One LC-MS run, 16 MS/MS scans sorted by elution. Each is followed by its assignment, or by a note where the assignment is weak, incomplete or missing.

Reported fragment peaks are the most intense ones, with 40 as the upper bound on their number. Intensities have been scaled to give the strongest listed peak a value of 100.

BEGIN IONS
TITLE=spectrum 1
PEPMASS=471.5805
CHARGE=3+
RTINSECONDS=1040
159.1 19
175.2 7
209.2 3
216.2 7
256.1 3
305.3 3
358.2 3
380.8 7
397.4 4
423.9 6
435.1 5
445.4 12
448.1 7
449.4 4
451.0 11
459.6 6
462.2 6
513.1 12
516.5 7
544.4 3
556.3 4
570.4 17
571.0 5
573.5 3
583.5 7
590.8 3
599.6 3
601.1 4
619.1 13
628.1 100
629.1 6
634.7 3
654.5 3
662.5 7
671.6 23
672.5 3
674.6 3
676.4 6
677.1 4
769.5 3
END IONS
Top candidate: ASN(deam)DRPPGTGGVKR
Reliability: 85%
Annotated peaks: {"y1": 175.2, "y5": 516.5, "y7": 674.6, "y9(2+)": 435.1, "y10(2+)": 513.1, "y11(2+)": 570.4, "y12(2+)": 628.1, "y13(2+)": 671.6, "b2": 159.1, "b9(2+)": 449.4, "y12-H2O(2+)": 619.1}

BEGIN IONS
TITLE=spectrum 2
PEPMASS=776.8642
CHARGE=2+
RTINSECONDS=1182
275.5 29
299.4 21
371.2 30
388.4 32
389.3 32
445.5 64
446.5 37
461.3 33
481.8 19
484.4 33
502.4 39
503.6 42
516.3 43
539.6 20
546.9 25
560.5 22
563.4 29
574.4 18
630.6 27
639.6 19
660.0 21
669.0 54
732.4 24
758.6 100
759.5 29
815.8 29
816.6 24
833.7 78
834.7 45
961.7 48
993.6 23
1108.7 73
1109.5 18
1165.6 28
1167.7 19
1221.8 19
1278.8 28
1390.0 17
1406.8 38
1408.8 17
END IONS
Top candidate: SEEDMKGSED(cam)LKK
Reliability: 45%
Not ruled out: SEEDMKGSEDLK(cam)K, 15%; SEEDMKGSE(cam)DLKK, 10%
Annotated peaks (top candidate): {"y2": 275.5, "y3": 388.4, "y4": 560.5, "y7": 833.7, "y8": 961.7, "y9(2+)": 546.9, "y11(2+)": 669.0, "b4": 461.3, "b9": 993.6, "b10": 1165.6, "b11": 1278.8, "b12": 1406.8, "y11-H2O(2+)": 660.0, "b5-H2O": 574.4, "y7+i": 834.7}

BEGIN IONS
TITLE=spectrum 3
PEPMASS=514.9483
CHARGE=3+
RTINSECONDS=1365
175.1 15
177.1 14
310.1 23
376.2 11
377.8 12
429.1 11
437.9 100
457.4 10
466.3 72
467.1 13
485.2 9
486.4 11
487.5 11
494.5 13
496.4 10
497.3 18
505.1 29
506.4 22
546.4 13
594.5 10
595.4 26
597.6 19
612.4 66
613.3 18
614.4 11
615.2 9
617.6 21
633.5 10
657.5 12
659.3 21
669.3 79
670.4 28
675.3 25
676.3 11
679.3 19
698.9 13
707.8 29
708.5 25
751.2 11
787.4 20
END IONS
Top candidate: KPISADAK(cam)EVHYK
Reliability: 55%
Not ruled out: KPISAD(cam)AKEVHYK, 10%
Annotated peaks (top candidate): {"y2": 310.1, "y4": 546.4, "y5": 675.3, "y7(2+)": 466.3, "y11(2+)": 659.3, "b5": 497.3, "b6": 612.4, "b11(2+)": 617.6, "b12(2+) or y12-H2O(2+)": 698.9, "b6+i": 613.3, "y5+i": 676.3}

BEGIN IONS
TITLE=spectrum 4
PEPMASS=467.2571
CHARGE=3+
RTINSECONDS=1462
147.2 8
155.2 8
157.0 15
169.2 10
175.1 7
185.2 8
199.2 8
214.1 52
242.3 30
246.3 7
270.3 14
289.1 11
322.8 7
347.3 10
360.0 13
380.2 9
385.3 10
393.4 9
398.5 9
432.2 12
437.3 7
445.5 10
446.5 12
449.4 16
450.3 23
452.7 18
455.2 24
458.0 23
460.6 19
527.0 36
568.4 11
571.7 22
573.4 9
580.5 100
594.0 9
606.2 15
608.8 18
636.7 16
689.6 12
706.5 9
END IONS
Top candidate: QISEDAK(cam)APQKK
Reliability: 25%
Not ruled out: QISED(cam)AKAPQKK, 5%; QISE(cam)DAKAPQKK, 5%
Annotated peaks (top candidate): {"y1": 147.2, "y11(2+)": 636.7, "b2": 242.3, "b5": 573.4, "b6(2+)": 322.8, "a2": 214.1}

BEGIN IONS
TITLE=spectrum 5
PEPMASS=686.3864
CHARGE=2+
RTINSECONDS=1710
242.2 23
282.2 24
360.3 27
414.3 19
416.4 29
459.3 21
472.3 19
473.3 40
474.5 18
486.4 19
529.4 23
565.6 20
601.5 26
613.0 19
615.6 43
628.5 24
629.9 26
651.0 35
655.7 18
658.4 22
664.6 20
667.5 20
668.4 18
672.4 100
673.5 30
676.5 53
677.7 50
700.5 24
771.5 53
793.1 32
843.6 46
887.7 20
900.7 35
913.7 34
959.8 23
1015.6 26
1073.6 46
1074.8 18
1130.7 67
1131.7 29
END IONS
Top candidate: no peptide assigned

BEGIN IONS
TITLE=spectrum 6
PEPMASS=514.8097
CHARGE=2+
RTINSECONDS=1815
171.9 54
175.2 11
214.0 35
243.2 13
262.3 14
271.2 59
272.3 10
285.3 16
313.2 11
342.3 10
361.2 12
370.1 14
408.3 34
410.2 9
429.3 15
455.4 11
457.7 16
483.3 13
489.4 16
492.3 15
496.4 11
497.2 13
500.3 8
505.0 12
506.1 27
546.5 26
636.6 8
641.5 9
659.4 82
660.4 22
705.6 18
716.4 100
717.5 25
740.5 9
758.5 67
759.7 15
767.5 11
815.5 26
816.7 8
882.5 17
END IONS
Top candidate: GGVVGIK(cam)VDK
Reliability: 55%
Not ruled out: (cam)-GGVVGIKVDK, 35%
Annotated peaks (top candidate): {"y3": 361.2, "y4": 546.5, "y5": 659.4, "y6": 716.4, "y7": 815.5, "y7(2+)": 408.3, "y8(2+)": 457.7, "b3": 214.0, "b4": 313.2, "b5": 370.1, "b6": 483.3, "b8": 767.5, "b9": 882.5, "a4": 285.3, "p-H2O(2+)": 506.1, "y5+i": 660.4, "y6+i": 717.5}

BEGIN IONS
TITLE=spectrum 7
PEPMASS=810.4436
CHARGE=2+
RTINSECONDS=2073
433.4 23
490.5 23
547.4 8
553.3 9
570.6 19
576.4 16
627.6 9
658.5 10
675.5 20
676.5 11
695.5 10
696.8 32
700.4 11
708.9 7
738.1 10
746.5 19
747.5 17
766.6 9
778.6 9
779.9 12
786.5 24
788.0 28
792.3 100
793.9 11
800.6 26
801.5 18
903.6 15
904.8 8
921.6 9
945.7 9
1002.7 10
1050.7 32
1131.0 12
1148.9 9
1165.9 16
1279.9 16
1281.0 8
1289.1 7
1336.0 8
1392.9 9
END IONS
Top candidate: no reliable match

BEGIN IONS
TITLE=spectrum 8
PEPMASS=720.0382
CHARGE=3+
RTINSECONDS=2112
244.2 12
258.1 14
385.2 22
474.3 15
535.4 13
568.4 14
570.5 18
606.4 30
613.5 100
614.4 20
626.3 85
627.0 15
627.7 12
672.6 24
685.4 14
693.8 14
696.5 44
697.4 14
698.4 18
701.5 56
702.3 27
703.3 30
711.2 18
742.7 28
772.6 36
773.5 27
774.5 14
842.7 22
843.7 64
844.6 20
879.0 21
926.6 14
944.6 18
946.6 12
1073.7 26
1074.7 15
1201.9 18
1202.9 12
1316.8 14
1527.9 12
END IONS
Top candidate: (cam)-IRDQMAATEQDKTPLQQK
Reliability: 70%
Annotated peaks: {"y5": 613.5, "y7": 842.7, "b4": 570.5, "b5": 701.5, "b6": 772.6, "b7": 843.7, "b8": 944.6, "b9": 1073.7, "b11": 1316.8, "y6-H2O": 696.5, "b8-H2O": 926.6, "b13-H2O": 1527.9, "y5+i": 614.4, "y6-H2O+i": 697.4, "b5+i": 702.3, "b7+i": 844.6, "b9+i": 1074.7}

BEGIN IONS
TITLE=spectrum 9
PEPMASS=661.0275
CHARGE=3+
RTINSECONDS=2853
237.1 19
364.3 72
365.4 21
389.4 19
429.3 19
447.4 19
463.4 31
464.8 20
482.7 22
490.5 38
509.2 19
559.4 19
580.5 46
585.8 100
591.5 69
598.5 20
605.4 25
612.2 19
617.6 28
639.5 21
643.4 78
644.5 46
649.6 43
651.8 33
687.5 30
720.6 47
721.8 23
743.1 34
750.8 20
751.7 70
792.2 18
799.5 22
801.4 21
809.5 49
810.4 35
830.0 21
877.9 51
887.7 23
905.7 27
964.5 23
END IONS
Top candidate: LIHVQK(cam)WNGQETTLTR
Reliability: 65%
Annotated peaks: {"y3": 389.4, "y4": 490.5, "y6": 720.6, "y8": 905.7, "y13(2+)": 809.5, "y14(2+)": 877.9, "y14(3+)": 585.8, "b3": 364.3, "b4": 463.4, "y5 or b5": 591.5, "b3+i": 365.4, "y6+i": 721.8}

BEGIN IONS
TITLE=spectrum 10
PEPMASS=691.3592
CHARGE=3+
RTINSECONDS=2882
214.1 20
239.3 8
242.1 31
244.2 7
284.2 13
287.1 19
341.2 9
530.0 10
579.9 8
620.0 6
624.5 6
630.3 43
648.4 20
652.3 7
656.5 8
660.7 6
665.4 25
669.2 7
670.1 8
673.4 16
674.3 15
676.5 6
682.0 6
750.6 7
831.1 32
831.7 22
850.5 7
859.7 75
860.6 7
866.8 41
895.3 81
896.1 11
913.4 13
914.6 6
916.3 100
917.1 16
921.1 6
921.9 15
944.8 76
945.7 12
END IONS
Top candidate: not identified

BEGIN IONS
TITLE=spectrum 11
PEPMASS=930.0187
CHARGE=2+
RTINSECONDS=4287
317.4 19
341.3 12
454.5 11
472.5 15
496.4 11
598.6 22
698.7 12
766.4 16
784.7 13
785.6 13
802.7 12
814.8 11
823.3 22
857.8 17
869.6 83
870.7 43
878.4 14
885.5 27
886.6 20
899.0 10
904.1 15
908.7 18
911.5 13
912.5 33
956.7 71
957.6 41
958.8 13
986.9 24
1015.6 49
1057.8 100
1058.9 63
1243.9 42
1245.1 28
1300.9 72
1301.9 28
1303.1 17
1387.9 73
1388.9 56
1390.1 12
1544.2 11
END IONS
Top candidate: LTGSLSGWTSPK(cam)DVILK
Reliability: 40%
Not ruled out: LTGSLSGWTSPKD(cam)VILK, 30%
Annotated peaks (top candidate): {"y7": 869.6, "y8": 956.7, "y9": 1057.8, "y10": 1243.9, "y11": 1300.9, "y12": 1387.9, "y15(2+)": 823.3, "b8": 802.7, "b4-H2O": 341.3, "b7-H2O": 598.6, "b8-H2O": 784.7, "b9-H2O": 885.5, "y4-H2O or b5-H2O": 454.5, "y4 or b5": 472.5, "y7+i": 870.7, "y8+i": 957.6, "y9+i": 1058.9, "y11+i": 1301.9, "y12+i": 1388.9}

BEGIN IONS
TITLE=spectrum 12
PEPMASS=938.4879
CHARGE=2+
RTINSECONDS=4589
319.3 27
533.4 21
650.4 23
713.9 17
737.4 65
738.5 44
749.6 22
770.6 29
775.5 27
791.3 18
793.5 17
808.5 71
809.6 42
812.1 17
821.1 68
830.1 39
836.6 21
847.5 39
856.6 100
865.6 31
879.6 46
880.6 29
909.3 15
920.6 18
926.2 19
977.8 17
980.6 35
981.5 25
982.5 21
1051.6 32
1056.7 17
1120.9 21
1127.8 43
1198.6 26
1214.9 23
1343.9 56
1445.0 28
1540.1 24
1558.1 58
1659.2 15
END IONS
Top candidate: TQVQSVIDK(cam)ASETLTAQ
Reliability: 40%
Not ruled out: TQVQSVID(cam)KASETLTAQ, 25%; (cam)-TQVQSVIDKASETLTAQ, 10%
Annotated peaks (top candidate): {"y3": 319.3, "y5": 533.4, "y7": 749.6, "y10": 1120.9, "b9": 1056.7, "b10": 1127.8, "b11": 1214.9, "b12": 1343.9, "b13": 1445.0, "b14": 1558.1, "b15": 1659.2, "b15(2+)": 830.1, "b16(2+)": 865.6, "b14-H2O": 1540.1}

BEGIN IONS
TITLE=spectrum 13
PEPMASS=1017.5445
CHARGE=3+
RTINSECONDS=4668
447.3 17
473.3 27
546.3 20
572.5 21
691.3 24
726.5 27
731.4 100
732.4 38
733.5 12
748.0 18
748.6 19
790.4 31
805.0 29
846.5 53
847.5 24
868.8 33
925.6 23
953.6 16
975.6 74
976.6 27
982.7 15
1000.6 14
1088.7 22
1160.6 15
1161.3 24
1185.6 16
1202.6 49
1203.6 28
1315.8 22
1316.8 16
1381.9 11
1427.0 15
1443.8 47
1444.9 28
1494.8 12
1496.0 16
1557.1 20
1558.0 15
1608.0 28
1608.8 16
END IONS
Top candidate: FRGHLDNISNNLLIGAINIEN(deam)GKANSVR
Reliability: 85%
Annotated peaks: {"y5": 546.3, "y7": 731.4, "y8": 846.5, "y9": 975.6, "y10": 1088.7, "y11": 1202.6, "y12": 1315.8, "y14": 1443.8, "y15": 1557.1, "b6": 726.5, "b8": 953.6, "b12": 1381.9, "b13": 1494.8, "b13(2+)": 748.0, "b14": 1608.0, "b16(2+)": 868.8, "b21(2+)": 1160.6, "y11-NH3": 1185.6, "y7+i": 732.4, "y8+i": 847.5, "y9+i": 976.6, "y11+i": 1203.6, "y12+i": 1316.8, "y14+i": 1444.9, "y15+i": 1558.0}

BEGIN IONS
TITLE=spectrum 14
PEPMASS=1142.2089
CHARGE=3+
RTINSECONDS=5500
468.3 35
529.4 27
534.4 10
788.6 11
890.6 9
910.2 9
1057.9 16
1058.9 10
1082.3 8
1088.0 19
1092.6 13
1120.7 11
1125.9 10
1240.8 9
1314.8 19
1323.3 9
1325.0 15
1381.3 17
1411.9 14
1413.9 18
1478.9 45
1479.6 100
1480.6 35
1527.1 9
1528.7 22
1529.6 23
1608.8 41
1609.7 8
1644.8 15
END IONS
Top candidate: HAC(cam)VPVDFEEVHVSSNADEEDIRNAIMAIR picked at isotope +1
Reliability: 20%
Not ruled out: HAC(cam)VPVDFEEVHVSSN(deam)ADEEDIRNAIMAIR, 20%; HAC(cam)VPVDFEEVHVSSNADEEDIRN(deam)AIMAIR, 5%
Annotated peaks (top candidate): {"y7": 788.6, "y9": 1057.9, "y9(2+)": 529.4, "y20(2+)": 1120.7, "y23(2+)": 1323.3, "y26(2+)": 1478.9, "y27(2+)": 1528.7, "b4": 468.3, "y12-NH3": 1413.9, "b22(2+) or y22-H2O(2+)": 1240.8, "y9+i": 1058.9}

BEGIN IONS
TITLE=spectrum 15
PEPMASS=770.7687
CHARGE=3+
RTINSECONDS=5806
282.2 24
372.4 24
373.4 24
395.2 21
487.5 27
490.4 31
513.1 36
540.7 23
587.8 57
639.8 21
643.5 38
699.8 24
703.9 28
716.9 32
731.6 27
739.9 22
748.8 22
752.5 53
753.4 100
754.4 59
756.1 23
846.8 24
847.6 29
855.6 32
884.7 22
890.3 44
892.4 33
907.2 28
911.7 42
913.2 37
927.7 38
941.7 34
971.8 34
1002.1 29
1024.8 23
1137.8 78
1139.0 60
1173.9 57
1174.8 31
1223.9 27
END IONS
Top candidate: MLRPLNE(cam)LLPLAYIEDPKK
Reliability: 15%
Not ruled out: (cam)-MLRPLNELLPLAYIEDPKK, 10%; M(cam)LRPLNELLPLAYIEDPKK, 10%
Annotated peaks (top candidate): {"y3": 372.4, "y4": 487.5, "y7": 892.4, "y10": 1173.9, "y10(2+)": 587.8, "y15(2+)": 907.2, "b7": 911.7, "b8(2+)": 513.1, "b9": 1137.8, "b8 or y17-H2O(2+)": 1024.8, "y10+i": 1174.8}

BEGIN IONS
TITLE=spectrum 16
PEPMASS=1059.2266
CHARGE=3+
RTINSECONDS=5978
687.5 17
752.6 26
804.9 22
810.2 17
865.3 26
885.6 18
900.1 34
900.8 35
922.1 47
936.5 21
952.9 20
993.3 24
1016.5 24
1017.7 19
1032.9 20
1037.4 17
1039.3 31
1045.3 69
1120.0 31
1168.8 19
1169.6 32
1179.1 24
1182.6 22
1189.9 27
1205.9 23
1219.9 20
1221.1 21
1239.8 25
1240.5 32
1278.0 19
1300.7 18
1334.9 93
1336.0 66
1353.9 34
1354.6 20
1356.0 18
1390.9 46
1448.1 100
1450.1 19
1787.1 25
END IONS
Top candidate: VADALANAAGHLDDLPGALSALSDLHAHK(carb)LR
Reliability: 30%
Annotated peaks: {"y6": 804.9, "y8": 1032.9, "y9": 1120.0, "y12": 1390.9, "y16(2+)": 865.3, "y26(2+)": 1353.9, "b13": 1219.9, "b14": 1334.9, "b15": 1448.1, "b14+i": 1336.0}

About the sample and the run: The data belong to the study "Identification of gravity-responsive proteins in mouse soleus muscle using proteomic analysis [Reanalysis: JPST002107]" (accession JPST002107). Sample: Mus musculus. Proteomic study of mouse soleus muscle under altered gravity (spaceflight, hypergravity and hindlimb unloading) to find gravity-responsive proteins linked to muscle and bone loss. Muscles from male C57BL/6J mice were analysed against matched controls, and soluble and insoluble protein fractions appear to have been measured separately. Sample details: strain: C57BL/6J; material: soleus muscle; treatment: spaceflight. Protein cleavage by trypsin. Which instrument? LTQ Orbitrap Elite. Fragments were measured at unit resolution, so match them within 0.5 m/z.